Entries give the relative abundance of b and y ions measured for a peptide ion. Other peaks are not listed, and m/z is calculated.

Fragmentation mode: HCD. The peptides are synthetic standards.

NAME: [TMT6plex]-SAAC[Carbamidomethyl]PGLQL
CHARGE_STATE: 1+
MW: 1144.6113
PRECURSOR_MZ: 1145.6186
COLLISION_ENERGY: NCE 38
mass,I(rel),label
260.160,7,y2
317.202,47,b1
373.245,2,y3
388.239,79,b2
459.276,100,b3
527.319,17,y5
619.307,83,b4
687.349,2,y6
716.360,4,b5
773.381,38,b6
886.465,13,b7
1014.524,5,b8

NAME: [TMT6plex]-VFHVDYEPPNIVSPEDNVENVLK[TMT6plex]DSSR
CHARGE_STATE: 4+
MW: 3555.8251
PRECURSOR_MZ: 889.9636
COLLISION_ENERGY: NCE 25
mass,I(rel),label
307.187,1,b3^2
349.183,2,y3
356.721,1,b4^2
414.234,6,b5^2
495.766,5,b6^2
560.287,26,b7^2
608.814,17,b8^2
610.985,2,y14^3
613.366,2,b3
712.434,2,b4
714.361,7,b10^2
745.412,2,y11^2
770.904,12,b11^2
781.078,1,y19^3
813.429,100,y20^3
820.438,6,b12^2
827.461,3,b5
856.443,1,y21^3
863.954,4,b13^2
915.973,12,y14^2
959.489,19,y15^2
990.525,3,b6
1009.024,19,y16^2
1065.566,3,y17^2
1119.567,43,b7
1122.587,3,y18^2
1171.114,15,y19^2
1219.640,20,y20^2

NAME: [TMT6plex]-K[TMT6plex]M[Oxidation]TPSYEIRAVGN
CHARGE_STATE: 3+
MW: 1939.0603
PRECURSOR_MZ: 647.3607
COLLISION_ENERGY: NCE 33
mass,I(rel),label
133.061,20,y1
190.082,18,y2
289.151,5,y3
294.218,25,b1^2
367.735,18,b2^2
418.259,73,b3^2
510.302,17,b5^2
553.285,12,y10^2
587.428,8,b1
591.833,19,b6^2
629.373,70,y6
656.355,100,b7^2
712.897,9,b8^2
758.416,10,y7
921.479,13,y8
1008.511,7,y9
1105.564,74,y10
1206.611,8,y11

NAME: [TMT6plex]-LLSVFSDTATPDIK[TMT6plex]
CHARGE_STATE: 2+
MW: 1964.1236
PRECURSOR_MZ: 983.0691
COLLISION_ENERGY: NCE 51
mass,I(rel),label
343.254,100,b1
376.276,27,y1
456.338,46,b2
489.360,22,y2
543.370,42,b3
604.387,2,y3
642.439,9,b4
701.440,5,y4
789.507,2,b5
991.566,3,b7

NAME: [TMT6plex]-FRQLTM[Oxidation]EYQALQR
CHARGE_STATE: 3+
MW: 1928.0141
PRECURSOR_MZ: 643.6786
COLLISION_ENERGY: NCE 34
mass,I(rel),label
175.119,100,y1
267.173,23,b2^2
303.178,16,y2
331.203,17,b3^2
377.239,5,b1
387.745,12,b4^2
389.714,4,y6^2
416.262,24,y3
438.269,16,b5^2
487.299,42,y4
511.786,10,b6^2
527.753,1,y8^2
533.340,9,b2
576.308,27,b7^2
615.357,48,y5
657.839,18,b8^2
661.398,2,b3
721.869,37,b9^2
757.387,31,b10^2
778.421,36,y6
813.929,10,b11^2
877.958,7,b12^2
907.463,19,y7
1054.499,5,y8

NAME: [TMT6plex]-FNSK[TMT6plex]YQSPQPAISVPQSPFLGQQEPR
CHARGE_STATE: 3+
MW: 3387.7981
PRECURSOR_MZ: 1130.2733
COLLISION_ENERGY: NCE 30
mass,I(rel),label
272.172,8,y2
377.239,2,b1
401.214,1,y3
468.289,2,b4^2
529.273,1,y4
536.283,1,y9^2
549.821,2,b5^2
579.799,1,y10^2
613.850,8,b6^2
657.366,16,b7^2
692.354,20,y12^2
705.893,1,b8^2
714.353,6,y6
741.889,2,y13^2
769.922,57,b9^2
818.448,2,b10^2
827.437,3,y7
853.967,42,b11^2
910.509,42,b12^2
925.992,4,y17^2
935.571,2,b4
954.025,42,b13^2
974.505,1,y8
1003.559,37,b14^2
1038.547,3,y19^2
1071.558,17,y9
1082.063,1,y20^2
1098.635,3,b5
1116.115,3,b16^2
1158.590,12,y10
1159.631,6,b17^2
1226.693,6,b6
1281.692,1,b19^2
1286.649,4,y11
1313.725,12,b7
1383.702,100,y12
1482.770,5,y13
1538.837,10,b9
1569.802,15,y14
1682.886,3,y15
1850.976,6,y17

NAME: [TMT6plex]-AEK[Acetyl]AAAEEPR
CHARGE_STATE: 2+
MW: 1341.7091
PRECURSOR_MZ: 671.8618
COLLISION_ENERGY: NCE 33
mass,I(rel),label
175.119,8,y1
272.172,100,y2
301.207,9,b1
371.718,2,b5^2
401.214,15,y3
430.250,12,b2
471.758,3,b7^2
600.355,7,b3
601.294,3,y5
742.430,9,b5
743.368,6,y7
813.467,9,b6
913.474,6,y8
942.509,25,b7
1042.516,7,y9
1071.552,64,b8

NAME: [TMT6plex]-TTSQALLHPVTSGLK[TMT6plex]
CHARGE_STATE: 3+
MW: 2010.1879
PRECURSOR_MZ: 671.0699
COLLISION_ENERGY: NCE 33
mass,I(rel),label
331.218,2,b1
376.276,20,y1
432.266,2,b2
465.795,26,y7^2
489.360,7,y2
519.298,3,b3
534.324,17,y8^2
541.314,50,b8^2
546.381,16,y3
589.840,7,b9^2
590.866,2,y9^2
633.413,24,y4
639.374,15,b10^2
647.356,8,b4
689.898,3,b11^2
718.393,37,b5
734.461,50,y5
761.925,1,b13^2
818.467,3,b14^2
831.477,54,b6
833.529,14,y6
930.582,100,y7
944.561,77,b7
1067.641,4,y8
1081.620,11,b8

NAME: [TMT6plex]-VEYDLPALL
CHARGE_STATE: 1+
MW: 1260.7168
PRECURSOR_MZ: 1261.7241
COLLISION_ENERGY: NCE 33
mass,I(rel),label
245.186,1,y2
329.239,9,b1
413.276,4,y4
458.281,15,b2
621.345,7,b3
736.371,100,b4
849.456,34,b5
946.508,4,b6
1017.545,9,b7
1130.630,5,b8

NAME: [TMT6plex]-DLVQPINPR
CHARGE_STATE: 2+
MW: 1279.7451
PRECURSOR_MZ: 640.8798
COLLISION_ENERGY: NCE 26
mass,I(rel),label
175.119,9,y1
272.172,37,y2
345.197,54,b1
386.215,9,y3
458.281,34,b2
557.350,49,b3
596.352,51,y5
685.408,100,b4
724.410,40,y6
782.461,6,b5
823.478,34,y7
895.545,26,b6
936.562,46,y8
1009.588,43,b7

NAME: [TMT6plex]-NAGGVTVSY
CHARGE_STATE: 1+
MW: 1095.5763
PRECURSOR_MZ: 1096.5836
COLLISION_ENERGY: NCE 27
mass,I(rel),label
269.113,2,y2
344.213,18,b1
368.182,1,y3
415.250,23,b2
472.272,12,b3
529.293,22,b4
628.362,73,b5
729.409,73,b6
753.378,2,y8
828.478,100,b7
915.510,54,b8

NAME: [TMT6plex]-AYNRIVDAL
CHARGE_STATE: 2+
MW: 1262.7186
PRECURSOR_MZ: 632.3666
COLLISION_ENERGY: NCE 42
mass,I(rel),label
132.102,18,y1
203.139,10,y2
301.207,44,b1
367.711,71,b4^2
424.253,9,b5^2
464.271,45,b2
473.787,14,b6^2
531.301,100,b7^2
566.819,8,b8^2
578.314,22,b3
734.415,3,b4
800.462,4,y7
963.526,10,y8

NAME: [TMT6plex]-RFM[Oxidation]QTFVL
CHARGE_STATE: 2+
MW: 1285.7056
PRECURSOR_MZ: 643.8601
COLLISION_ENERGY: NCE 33
mass,I(rel),label
132.102,7,y1
231.170,21,y2
386.271,4,b1
404.720,3,b4^2
455.244,28,b5^2
528.779,100,b6^2
533.340,2,b2
578.313,85,b7^2
680.375,2,b3
808.434,1,b4
909.481,4,b5
1056.550,10,b6
1155.618,2,b7